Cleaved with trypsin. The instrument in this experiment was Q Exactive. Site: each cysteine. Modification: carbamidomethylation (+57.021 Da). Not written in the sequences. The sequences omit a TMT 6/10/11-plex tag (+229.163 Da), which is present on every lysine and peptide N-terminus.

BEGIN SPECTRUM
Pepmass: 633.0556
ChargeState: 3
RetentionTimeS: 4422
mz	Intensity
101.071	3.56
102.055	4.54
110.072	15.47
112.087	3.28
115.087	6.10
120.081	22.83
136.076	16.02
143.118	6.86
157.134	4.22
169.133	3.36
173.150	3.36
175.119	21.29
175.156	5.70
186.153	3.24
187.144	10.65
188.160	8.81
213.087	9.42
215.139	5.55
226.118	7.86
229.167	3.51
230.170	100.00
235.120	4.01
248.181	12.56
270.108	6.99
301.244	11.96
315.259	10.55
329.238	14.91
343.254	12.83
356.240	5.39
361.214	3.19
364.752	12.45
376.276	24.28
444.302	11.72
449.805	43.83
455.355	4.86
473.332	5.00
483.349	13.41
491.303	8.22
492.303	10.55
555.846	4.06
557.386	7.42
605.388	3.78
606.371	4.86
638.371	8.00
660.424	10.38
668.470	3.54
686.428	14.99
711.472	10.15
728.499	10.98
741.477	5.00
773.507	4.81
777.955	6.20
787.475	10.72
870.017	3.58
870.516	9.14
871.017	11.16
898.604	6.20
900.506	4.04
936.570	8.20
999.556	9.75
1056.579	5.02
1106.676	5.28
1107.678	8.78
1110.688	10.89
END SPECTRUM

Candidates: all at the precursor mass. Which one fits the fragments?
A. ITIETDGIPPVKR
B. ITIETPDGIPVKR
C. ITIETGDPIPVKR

The answer is B.

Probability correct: 99%
Interpreted peaks: 102.055 immonium E | 112.087 immonium R-NH3 | 175.119 y1 | 230.170 whole tag | 270.108 PDG internal | 315.259 a1 | 343.254 b1 | 356.240 y4-NH3++ | 364.752 y4++ | 444.302 b2 | 449.805 y6++ | 555.846 y8++ | 557.386 b3 | 606.371 y9++ | 686.428 b4 | 711.472 y4-NH3 | 728.499 y4 | 777.955 y12++ | 787.475 b5 | 898.604 y6 | 999.556 b7 | 1056.579 b8 | 1110.688 y8